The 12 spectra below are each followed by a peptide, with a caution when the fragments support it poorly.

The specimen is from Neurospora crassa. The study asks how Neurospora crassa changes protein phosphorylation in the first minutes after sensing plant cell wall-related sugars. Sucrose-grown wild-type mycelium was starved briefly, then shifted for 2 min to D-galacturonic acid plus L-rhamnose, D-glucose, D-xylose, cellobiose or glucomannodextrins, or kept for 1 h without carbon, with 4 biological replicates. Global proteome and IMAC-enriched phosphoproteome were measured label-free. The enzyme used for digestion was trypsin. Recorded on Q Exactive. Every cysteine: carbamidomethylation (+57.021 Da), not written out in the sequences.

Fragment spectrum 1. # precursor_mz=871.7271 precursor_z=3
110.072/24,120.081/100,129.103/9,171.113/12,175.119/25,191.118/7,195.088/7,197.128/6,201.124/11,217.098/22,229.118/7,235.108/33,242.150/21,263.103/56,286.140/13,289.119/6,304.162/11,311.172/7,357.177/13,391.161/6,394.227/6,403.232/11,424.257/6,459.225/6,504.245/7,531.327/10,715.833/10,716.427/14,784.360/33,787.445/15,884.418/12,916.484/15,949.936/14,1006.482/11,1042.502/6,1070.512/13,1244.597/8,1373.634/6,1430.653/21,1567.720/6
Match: FDLGALMSLHGESGS[+79.9663]DEAGQKVER, probability 0.55; alternatively FDLGALMSLHGES[+79.9663]GSDEAGQKVER, probability 0.45
Same sequence; the site is what is uncertain.
Labelled peaks, assuming the first:
ion	m/z
y1+	175.12
y2+	304.16
y3+	403.23
y4+	531.33
y7+	787.45
y7++	394.23
y8+	916.48
b2+	263.10
b5+	504.25
y12-H3PO4+	1244.60
y13-H3PO4+	1373.63
y14-H3PO4+	1430.65
y14-H3PO4++	715.83
y15-H3PO4+	1567.72
y15-H3PO4++	784.36
y17-H3PO4++	884.42
y18-H3PO4++	949.94
y19-H3PO4++	1006.48
y21-H3PO4++	1070.51
a2+	235.11
internal-LG	171.11
internal-HG	195.09
internal-SL	201.12
internal-DL	229.12
internal-LGA	242.15
internal-DLG	286.14
internal-DLGA	357.18
immonium H	110.07
immonium F	120.08

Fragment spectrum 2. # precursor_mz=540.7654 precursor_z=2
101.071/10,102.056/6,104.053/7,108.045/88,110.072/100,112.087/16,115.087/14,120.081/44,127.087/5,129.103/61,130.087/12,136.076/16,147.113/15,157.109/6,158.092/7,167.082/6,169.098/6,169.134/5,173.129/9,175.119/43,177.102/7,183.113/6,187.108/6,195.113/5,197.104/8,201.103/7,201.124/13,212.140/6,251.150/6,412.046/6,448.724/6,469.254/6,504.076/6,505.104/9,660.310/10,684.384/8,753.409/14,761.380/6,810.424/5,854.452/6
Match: KTS[+79.9663]SFFKR, probability 0.85; alternatively KT[+79.9663]SSFFKR, probability 0.10
Same sequence; the site is what is uncertain.
Modified residues: phosphorylation on S3 | Precursor error: -0.2 ppm
Labelled peaks, assuming the first:
ion	m/z
y1+	175.12
y5+	684.38
y1-H2O+	157.11
y1-NH3+	158.09
y6-H3PO4+	753.41
y7-H3PO4+	854.45
b2-H2O+	212.14
immonium R-NH3	112.09
immonium F	120.08

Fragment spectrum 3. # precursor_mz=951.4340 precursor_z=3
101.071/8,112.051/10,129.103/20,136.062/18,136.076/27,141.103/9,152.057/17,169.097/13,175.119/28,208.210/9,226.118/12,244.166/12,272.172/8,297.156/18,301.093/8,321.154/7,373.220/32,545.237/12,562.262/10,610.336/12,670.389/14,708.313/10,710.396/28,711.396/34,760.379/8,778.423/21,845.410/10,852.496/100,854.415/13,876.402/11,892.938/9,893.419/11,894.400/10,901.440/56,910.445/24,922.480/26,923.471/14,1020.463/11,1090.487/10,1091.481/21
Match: GGAYNVATTNPAQASSDNLGSPAGPT[+79.9663]PTR, probability 0.60; alternatively something else, probability 0.40
Labelled peaks:
ion	m/z
y1+	175.12
y3+	373.22
y6+	708.31
y8+	876.40
y10+	1020.46
b6+	562.26
y6-H3PO4+	610.34
y8-H3PO4+	778.42
y10-H3PO4+	922.48
b6-NH3+	545.24
internal-PAG	226.12
internal-PAQ	297.16
immonium Q	101.07
immonium Y	136.08

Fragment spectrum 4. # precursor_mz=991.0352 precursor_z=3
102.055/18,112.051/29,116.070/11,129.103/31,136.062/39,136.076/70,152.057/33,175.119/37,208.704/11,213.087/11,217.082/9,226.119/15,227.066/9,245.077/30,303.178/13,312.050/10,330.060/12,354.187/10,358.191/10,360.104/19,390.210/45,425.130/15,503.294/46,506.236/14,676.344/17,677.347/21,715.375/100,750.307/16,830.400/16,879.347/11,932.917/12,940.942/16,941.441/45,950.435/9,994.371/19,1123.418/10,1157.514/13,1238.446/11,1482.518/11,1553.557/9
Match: ARYDEDEDEDEDAYES[+79.9663]EDPDLSQR, probability 0.95
Modified residues: phosphorylation on S16 | Precursor error: +0.0 ppm
Labelled peaks:
ion	m/z
y1+	175.12
y2+	303.18
y3+	390.21
y4+	503.29
y6+	715.38
y6++	358.19
y7+	830.40
b4+	506.24
b6+	750.31
b7+	879.35
b8+	994.37
b9+	1123.42
b10+	1238.45
b12+	1482.52
b13+	1553.56
y8-H2O+	941.44
y10-H3PO4+	1157.51
internal-DP	213.09
internal-DE-CO	217.08
internal-DE-H2O	227.07
internal-DE	245.08
internal-DED	360.10
immonium E	102.06
immonium Y	136.08

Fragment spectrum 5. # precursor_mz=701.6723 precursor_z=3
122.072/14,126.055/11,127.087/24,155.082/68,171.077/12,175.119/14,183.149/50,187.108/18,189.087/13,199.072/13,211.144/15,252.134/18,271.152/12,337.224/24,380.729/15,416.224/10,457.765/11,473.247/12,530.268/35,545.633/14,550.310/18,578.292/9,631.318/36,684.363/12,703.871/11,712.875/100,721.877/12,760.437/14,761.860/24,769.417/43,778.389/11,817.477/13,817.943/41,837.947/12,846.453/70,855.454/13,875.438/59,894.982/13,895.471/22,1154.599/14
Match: ESPGPLGGRPLS[+79.9663]PFTGGPGSR, probability 0.99
Modified residues: phosphorylation on S12 | Precursor error: +0.2 ppm | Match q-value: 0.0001
Labelled peaks:
ion	m/z
y1+	175.12
y4+	416.22
y5+	473.25
y6+	530.27
y7+	631.32
y8+	778.39
y9+	875.44
y15++	761.86
y12-H3PO4+	1154.60
y14-H3PO4++	684.36
y15-H3PO4++	712.88
y16-H3PO4++	769.42
y17-H3PO4++	817.94
y18-H3PO4++	846.45
y19-H3PO4++	894.98
b2-H2O+	199.07
a2+	189.09
internal-PG-CO	127.09
internal-PG	155.08
internal-PL-CO	183.15
internal-PL	211.14
internal-PGP	252.13
internal-GGR	271.15

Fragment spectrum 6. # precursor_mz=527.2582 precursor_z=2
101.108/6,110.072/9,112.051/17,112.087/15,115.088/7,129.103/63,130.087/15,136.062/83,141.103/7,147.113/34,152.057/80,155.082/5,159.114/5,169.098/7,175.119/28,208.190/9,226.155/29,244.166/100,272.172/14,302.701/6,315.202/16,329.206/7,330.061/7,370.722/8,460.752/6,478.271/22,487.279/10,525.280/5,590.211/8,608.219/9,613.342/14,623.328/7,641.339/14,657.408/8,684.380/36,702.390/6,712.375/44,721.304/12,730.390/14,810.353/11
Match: RS[+79.9663]QSSIAPK, probability 0.55; alternatively RSQS[+79.9663]SIAPK, probability 0.30; alternatively something else, probability 0.15
Same sequence; the site is what is uncertain.
Labelled peaks, assuming the first:
ion	m/z
y1+	147.11
y2+	244.17
y3+	315.20
b7+	810.35
y1-H2O+	129.10
y1-NH3+	130.09
y2-H2O+	226.16
b5-H2O+	608.22
b6-H3PO4+	641.34
b6-H2O+	721.30
b7-H3PO4+	712.38
parent-H3PO4++	478.27
immonium K	101.11
immonium R-NH3	112.09

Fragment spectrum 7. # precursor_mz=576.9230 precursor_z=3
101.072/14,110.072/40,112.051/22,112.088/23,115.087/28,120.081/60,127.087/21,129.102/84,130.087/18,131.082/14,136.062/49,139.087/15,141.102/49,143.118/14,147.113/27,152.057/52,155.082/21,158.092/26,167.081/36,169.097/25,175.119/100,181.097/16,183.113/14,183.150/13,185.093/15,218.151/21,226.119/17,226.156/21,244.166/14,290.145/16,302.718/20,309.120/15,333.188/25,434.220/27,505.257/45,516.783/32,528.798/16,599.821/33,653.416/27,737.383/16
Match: SVDNLDVS[+79.9663]GSGLAMQR, probability 0.30; alternatively SVDNLDVSGS[+79.9663]GLAMQR, probability 0.20; alternatively S[+79.9663]VDNLDVSGSGLAMQR, probability 0.10; alternatively something else, probability 0.40
Same sequence; the site is what is uncertain.
Labelled peaks, assuming the first:
ion	m/z
y1+	175.12
y3+	434.22
y4+	505.26
y1-NH3+	158.09
b2-H2O+	169.10
immonium Q	101.07
immonium R-NH3	112.09

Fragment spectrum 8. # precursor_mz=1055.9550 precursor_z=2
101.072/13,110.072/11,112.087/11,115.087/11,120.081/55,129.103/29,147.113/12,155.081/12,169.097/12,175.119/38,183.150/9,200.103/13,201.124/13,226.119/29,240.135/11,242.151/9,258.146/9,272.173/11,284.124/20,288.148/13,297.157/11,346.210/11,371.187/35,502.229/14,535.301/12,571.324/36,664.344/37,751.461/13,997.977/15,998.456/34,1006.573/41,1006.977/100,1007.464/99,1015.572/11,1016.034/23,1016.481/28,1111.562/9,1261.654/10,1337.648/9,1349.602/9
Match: RMT[+79.9663]MSSPEGFKDENVFR, probability 0.85; alternatively RMTMSS[+79.9663]PEGFKDENVFR, probability 0.05; alternatively RMTMS[+79.9663]SPEGFKDENVFR, probability 0.05
Same sequence; the site is what is uncertain.
Modified residues: phosphorylation on T3 | Precursor error: -2.8 ppm | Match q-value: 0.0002
Labelled peaks, assuming the first:
ion	m/z
y1+	175.12
y4+	535.30
y5+	664.34
y9+	1111.56
y11+	1337.65
b2+	288.15
b3-H3PO4+	371.19
b4-H3PO4+	502.23
b12-H3PO4+	1349.60
parent-H3PO4++	1006.98
internal-PEG	284.12
immonium R-NH3	112.09
immonium F	120.08

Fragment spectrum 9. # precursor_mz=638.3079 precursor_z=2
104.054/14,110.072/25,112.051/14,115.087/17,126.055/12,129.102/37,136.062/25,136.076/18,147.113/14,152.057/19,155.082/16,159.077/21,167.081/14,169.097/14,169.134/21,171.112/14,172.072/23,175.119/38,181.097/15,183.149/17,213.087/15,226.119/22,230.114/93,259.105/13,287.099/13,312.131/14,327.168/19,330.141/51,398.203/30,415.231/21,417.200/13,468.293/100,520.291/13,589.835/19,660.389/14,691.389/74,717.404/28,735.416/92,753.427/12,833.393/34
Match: ASNGIPTS[+79.9663]PPVR, probability 0.75; alternatively ASNGIPT[+79.9663]SPPVR, probability 0.15
Same sequence; the site is what is uncertain.
Labelled peaks, assuming the first:
ion	m/z
y1+	175.12
y4+	468.29
y7+	833.39
y7++	417.20
b2+	159.08
b4+	330.14
y7-H3PO4+	735.42
b4-H2O+	312.13
internal-SNG	259.11

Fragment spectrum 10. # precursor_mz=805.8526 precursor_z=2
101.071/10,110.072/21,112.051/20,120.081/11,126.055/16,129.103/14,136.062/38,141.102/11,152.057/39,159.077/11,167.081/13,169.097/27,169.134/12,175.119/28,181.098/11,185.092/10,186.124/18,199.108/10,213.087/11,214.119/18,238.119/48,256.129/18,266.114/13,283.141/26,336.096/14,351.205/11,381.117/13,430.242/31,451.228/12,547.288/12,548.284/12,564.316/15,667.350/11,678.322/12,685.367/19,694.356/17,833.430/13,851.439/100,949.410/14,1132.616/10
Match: NVS[+79.9663]PALPS[+79.9663]PASPTGR, probability 0.80; alternatively NVS[+79.9663]PALPSPAS[+79.9663]PTGR, probability 0.20
Same sequence; the site is what is uncertain.
Labelled peaks, assuming the first:
ion	m/z
y1+	175.12
y4+	430.24
y7+	685.37
y9+	949.41
b2+	214.12
b3+	381.12
y7-H2O+	667.35
y9-H3PO4+	851.44
y12-H3PO4+	1132.62
b3-H3PO4+	283.14
b5-H3PO4+	451.23
b6-H3PO4+	564.32
a2+	186.12
internal-PA-CO	141.10
internal-AS	159.08
internal-SP-H2O	167.08
internal-PA	169.10
internal-PT-H2O	181.10
internal-SP	185.09
internal-PT	199.11
internal-PAS-H2O	238.12
internal-PAS	256.13
internal-S[+79.9663]PA	336.10

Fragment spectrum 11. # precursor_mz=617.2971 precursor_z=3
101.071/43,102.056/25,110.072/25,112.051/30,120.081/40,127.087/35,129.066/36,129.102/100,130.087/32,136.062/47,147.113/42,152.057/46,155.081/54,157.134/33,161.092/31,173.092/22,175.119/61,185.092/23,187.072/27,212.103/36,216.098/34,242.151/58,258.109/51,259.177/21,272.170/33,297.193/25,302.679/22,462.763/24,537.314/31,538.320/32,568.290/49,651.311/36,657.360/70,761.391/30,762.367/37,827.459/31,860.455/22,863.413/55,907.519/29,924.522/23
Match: SQSTVS[+79.9663]QAGPGLGGGPLEK, probability 0.35; alternatively SQS[+79.9663]TVSQAGPGLGGGPLEK, probability 0.25; alternatively SQST[+79.9663]VSQAGPGLGGGPLEK, probability 0.20; alternatively S[+79.9663]QSTVSQAGPGLGGGPLEK, probability 0.05
Same sequence; the site is what is uncertain.
Labelled peaks, assuming the first:
ion	m/z
y1+	147.11
y7+	657.36
y9+	827.46
y10+	924.52
y10++	462.76
b2+	216.10
y1-H2O+	129.10
y1-NH3+	130.09
immonium Q	101.07
immonium E	102.06

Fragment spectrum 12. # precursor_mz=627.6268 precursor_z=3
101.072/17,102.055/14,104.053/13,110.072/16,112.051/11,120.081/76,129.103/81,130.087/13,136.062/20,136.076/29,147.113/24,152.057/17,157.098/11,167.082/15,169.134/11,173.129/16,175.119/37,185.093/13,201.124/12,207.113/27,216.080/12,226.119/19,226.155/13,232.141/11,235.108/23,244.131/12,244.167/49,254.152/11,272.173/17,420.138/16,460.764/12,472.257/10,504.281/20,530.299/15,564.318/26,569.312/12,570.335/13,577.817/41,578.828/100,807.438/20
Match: CMQLVSPSLAS[+79.9663]PPQTGK, probability 0.45; alternatively CMQLVS[+79.9663]PSLASPPQTGK, probability 0.10; alternatively something else, probability 0.45
Same sequence; the site is what is uncertain.
Labelled peaks, assuming the first:
ion	m/z
y1+	147.11
y5+	530.30
b3+	420.14
y1-H2O+	129.10
y1-NH3+	130.09
immonium Q	101.07
immonium M	104.05